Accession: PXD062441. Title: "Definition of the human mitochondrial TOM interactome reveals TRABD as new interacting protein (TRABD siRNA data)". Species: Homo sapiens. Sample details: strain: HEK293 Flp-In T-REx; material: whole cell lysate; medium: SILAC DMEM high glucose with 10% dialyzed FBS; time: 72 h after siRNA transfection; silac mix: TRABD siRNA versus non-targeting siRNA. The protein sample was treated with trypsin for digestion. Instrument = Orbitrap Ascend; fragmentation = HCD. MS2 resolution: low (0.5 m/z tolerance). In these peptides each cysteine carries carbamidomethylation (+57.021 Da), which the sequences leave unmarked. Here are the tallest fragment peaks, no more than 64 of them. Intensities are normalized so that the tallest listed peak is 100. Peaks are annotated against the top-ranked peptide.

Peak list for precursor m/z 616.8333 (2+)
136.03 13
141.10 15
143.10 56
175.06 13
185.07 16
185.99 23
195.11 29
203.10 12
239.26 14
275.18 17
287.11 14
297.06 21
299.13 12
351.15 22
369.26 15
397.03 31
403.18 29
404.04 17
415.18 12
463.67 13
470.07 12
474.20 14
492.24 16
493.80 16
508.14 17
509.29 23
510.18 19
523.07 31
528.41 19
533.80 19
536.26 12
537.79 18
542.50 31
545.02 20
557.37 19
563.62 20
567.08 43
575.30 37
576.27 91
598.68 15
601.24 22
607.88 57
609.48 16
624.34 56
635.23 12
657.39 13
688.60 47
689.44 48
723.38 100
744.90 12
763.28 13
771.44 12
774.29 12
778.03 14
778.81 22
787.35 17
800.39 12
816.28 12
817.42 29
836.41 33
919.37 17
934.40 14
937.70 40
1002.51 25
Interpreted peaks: 185.07 y1 +R[Label:13C(6)15N(4)] | 369.26 y3 +PS | 470.07 y4 +T | 567.08 y5 +P | 624.34 y6 +G | 723.38 y7 +V | 836.41 y8 +L | 937.70 y9 +T | 537.79 y10^2 +H | 397.03 b4 | 609.48 b6 +LV | 763.28 b8 +GP | 351.15 y3-H2O | 141.10 b2-H2O | 492.24 b5-H2O | 607.88 precursor-H2O^2
Best candidate: SAHTLVGPTPSR[Label:13C(6)15N(4)]
How sure: 0.99
Calculated monoisotopic mass: 1231.6549 Da | Share of listed intensity explained: 33% | Cleavages seen: 9 of 11 | Organism: Homo sapiens